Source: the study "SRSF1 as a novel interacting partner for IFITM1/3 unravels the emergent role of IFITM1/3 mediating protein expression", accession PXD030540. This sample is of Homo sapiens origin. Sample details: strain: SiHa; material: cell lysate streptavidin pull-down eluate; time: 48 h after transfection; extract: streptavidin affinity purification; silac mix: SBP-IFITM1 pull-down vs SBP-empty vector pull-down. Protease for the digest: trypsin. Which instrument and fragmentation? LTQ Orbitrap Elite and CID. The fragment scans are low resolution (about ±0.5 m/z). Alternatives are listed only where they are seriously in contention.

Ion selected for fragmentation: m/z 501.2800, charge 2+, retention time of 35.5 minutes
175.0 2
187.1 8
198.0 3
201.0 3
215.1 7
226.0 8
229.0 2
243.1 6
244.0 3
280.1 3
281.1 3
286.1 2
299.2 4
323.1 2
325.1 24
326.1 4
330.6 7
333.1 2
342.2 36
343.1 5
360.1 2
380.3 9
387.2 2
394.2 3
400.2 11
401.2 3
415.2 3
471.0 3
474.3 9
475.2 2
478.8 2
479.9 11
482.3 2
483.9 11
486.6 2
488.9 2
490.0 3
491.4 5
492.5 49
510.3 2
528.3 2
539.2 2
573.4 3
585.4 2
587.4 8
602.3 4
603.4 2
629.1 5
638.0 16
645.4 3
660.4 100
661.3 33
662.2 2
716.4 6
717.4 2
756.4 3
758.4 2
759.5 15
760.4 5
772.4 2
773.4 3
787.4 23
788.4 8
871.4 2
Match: LESSGAGGR[+6.0201]R[+6.0201]
ID confidence: likely, 75%
Competing matches: LEATINELV [long shot, 5%]
Another sequence also explains some of the peaks.
Neutral mass: 1000.545 Da
Interpreted peaks, assuming the first: a2+ 215.1; b2+ 243.1; y2-H2O+ 325.1; y8++ 380.3; y3+ 400.2; y3+ isotope 401.2; b5+ 474.3; b5+ isotope 475.2; parent-H2O++ 492.5; y5+ 528.3; y6+ 585.4; b7+ 602.3; b7+ isotope 603.4; y8+ 759.5; y8+ isotope 760.4